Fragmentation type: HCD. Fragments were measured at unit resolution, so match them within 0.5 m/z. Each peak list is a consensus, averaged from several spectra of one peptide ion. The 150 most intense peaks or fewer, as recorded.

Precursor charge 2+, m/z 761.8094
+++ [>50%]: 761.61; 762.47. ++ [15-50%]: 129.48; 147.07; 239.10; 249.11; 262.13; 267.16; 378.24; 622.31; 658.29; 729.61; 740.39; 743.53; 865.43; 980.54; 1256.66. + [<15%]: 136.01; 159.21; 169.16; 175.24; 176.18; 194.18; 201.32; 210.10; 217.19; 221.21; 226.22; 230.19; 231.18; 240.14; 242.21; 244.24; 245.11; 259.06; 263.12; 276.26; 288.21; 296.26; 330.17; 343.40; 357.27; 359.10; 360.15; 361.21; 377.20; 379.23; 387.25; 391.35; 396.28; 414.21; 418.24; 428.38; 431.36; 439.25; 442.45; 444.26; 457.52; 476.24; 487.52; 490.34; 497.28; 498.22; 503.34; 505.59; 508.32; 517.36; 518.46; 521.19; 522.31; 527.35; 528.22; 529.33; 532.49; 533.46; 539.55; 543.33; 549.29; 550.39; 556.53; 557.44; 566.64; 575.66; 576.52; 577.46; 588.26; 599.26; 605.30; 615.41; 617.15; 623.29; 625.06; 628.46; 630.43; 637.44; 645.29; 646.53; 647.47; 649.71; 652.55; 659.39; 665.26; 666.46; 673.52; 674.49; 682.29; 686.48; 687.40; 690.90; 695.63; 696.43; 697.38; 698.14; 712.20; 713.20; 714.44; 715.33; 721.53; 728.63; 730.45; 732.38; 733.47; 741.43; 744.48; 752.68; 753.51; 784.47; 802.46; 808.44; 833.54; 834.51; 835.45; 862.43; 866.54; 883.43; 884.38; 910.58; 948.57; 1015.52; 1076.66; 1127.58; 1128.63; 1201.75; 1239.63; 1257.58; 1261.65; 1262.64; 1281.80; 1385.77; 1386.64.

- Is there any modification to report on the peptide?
  No.

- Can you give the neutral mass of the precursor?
  M = (m/z − 1.00728) × 2 = 1521.604 Da.

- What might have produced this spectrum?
  HEEFDGSVNMDDK - high, 99%

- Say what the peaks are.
  y1+: 147.07
a2+: 239.10
b2-H2O+: 249.11
y2+: 262.13
b2+: 267.16
y3+: 377.20
b3-H2O+: 378.24
b3-H2O+ isotope: 379.23
b3+: 396.28
y4+: 508.32
b4+: 543.33
y5+: 622.31
y5+ isotope: 623.29
b5+: 658.29
b6-H2O+: 697.38
b6+: 715.33
y6+: 721.53
precursor-H2O++: 752.68
b7+: 802.46
y7+: 808.44
y8+: 865.43
y8+ isotope: 866.54
b8-H2O+: 883.43
y9+: 980.54
b9+: 1015.52
y10+: 1127.58
y11+: 1256.66
y11+ isotope: 1257.58
b11+: 1261.65
b11+ isotope: 1262.64
y12+: 1385.77
y12+ isotope: 1386.64

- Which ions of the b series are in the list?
  b2, b3, b4, b5, b6, b7, b9 and b11.

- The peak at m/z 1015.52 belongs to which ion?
  The identity of the m/z 1015.52 peak is b9+: the first 9 residues (HEEFDGSVN), charge 1+.

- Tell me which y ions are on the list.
  y1, y2, y3, y4, y5, y6, y7, y8, y9, y10, y11 and y12.